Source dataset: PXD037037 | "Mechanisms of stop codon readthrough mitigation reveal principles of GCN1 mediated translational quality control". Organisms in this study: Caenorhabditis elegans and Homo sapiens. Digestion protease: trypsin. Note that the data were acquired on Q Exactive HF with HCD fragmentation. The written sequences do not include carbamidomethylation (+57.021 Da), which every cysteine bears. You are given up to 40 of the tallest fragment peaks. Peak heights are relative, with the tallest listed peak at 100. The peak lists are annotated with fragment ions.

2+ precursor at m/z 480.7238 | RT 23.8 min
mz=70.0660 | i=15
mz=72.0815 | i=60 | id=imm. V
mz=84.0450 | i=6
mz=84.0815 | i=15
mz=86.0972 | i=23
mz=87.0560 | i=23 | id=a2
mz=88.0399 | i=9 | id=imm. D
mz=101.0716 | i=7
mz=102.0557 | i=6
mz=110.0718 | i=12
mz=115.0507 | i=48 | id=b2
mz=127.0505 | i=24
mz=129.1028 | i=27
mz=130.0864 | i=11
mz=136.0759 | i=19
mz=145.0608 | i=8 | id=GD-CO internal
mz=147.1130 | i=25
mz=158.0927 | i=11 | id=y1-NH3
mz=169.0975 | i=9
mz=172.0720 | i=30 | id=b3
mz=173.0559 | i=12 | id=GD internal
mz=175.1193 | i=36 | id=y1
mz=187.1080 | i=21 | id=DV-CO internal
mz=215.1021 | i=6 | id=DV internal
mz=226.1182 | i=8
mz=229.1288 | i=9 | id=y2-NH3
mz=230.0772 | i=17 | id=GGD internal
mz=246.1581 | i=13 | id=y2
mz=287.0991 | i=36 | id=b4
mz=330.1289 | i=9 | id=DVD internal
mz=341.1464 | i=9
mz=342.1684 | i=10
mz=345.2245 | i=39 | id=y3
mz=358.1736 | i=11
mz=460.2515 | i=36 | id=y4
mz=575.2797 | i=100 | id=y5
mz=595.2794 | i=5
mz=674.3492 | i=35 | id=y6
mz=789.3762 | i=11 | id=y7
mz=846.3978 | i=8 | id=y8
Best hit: GGGDVDDVAR
Certainty: 99%
Modified residues: none
Matched intensity: 70%
Cleavages seen: 8 of 9
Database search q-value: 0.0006
From protein: rRNA biogenesis protein RRP5 (let-716, Q18038)
Position in protein: 954-963
Organism: Caenorhabditis elegans
Precursor neutral mass: 959.433 Da